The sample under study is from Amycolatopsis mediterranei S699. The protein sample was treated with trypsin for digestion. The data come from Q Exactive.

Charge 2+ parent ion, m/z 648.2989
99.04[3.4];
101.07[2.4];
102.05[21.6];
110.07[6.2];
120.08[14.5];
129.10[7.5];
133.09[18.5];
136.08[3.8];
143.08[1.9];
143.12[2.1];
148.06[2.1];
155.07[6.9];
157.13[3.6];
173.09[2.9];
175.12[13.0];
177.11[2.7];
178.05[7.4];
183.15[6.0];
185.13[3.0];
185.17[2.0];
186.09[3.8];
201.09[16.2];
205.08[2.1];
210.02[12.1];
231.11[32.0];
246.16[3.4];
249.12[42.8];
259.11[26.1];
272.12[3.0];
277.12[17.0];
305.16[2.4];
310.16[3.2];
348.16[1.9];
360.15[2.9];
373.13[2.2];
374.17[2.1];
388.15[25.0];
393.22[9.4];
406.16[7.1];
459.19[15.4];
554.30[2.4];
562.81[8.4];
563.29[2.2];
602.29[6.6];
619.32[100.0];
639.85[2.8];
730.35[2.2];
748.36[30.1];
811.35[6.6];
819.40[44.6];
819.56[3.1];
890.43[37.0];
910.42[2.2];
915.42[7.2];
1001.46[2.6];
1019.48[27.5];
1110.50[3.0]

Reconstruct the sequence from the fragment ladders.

Precursor m/z 648.2989 at 2+ works out to 1294.583 Da neutral mass.

The y series is read from the C-terminus and starts from water plus a proton (19.018):
y1 175.12: +156.10 = R
y2 246.16: +71.04 = A
y3 393.22: +147.06 = F
y5 619.32: +226.10 = a gap (could be E + P, in either order)
y6 748.36: +129.04 = E
y7 819.40: +71.04 = A
y8 890.43: +71.03 = A
y9 1019.48: +129.05 = E
How far from the last y ion to MH+? 276.11 = a gap (could be E + F, in either order)

b series | from N-terminus | start H+ (1.007):
b2 277.12: +276.11 = a gap (could be E + F, in either order)
b3 406.16: +129.04 = E

Result: (276.11 Da)EAAE(226.10 Da)FAR, incomplete where a mass is shown.

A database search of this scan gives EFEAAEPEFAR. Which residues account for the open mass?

276.11 = EF (calculated 276.111)
226.10 = PE (calculated 226.095)
The peptide's calculated mass is 1294.583 Da.

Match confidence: 99%
Peaks accounted for: 102.05 = a1; 120.08 = immonium F; 143.08 = internal-AA; 173.09 = internal-EA-CO; 175.12 = y1; 201.09 = internal-EA; 246.16 = y2; 249.12 = a2; 259.11 = b2-H2O; 272.12 = internal-EAA; 277.12 = b2; 310.16 = y5 2+; 374.17 = internal-PEF; 388.15 = b3-H2O; 393.22 = y3; 406.16 = b3; 459.19 = b4-H2O; 602.29 = y5-NH3; 619.32 = y5; 730.35 = y6-H2O; 748.36 = y6; 819.40 = y7; 890.43 = y8; 1001.46 = y9-H2O; 1019.48 = y9